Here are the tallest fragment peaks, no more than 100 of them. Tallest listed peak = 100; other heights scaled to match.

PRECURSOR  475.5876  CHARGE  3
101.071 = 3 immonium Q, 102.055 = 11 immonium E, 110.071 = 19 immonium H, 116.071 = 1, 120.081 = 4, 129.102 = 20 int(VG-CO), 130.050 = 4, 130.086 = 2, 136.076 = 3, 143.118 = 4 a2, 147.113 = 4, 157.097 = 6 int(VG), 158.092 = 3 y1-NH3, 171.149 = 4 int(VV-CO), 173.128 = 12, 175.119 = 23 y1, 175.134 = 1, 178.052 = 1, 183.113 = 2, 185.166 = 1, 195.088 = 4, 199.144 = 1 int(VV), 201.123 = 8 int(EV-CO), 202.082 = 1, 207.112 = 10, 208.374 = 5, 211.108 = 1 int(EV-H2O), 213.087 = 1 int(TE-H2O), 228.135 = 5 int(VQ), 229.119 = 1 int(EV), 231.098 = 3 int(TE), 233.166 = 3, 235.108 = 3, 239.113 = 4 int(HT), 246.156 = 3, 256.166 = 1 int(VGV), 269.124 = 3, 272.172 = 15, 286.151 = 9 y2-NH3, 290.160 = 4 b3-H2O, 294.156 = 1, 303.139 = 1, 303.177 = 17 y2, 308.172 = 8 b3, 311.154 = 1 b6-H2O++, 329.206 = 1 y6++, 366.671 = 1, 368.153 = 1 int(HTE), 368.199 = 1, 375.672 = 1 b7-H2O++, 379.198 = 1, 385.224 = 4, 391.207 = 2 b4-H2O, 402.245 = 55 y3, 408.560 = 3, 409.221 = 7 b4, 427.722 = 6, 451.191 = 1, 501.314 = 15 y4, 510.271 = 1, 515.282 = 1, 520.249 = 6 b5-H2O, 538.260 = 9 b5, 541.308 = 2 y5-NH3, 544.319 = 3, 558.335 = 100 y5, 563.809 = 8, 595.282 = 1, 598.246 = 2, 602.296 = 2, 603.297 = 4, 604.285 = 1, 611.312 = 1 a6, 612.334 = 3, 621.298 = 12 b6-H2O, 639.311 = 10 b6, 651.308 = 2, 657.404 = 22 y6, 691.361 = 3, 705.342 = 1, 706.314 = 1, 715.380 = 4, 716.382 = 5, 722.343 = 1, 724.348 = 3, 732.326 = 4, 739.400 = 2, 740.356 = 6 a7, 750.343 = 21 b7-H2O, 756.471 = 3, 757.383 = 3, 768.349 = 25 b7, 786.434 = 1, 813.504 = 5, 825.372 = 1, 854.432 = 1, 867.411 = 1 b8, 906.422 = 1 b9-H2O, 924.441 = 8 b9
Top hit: GIHTETEVGVVQR (prob. 0.99)
Modified residues: none
Explained intensity: 73%
Bonds covered: 10 of 12
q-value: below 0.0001
Organism: Amycolatopsis mediterranei
Measured neutral mass: 1423.741 Da

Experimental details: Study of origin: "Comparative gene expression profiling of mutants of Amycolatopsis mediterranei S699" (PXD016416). Material from Amycolatopsis mediterranei S699 was analysed. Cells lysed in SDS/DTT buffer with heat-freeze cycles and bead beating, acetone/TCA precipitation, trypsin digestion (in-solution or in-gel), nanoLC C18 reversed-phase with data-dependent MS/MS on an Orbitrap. Enzyme used for proteolysis: trypsin. For these measurements the instrument was Q Exactive.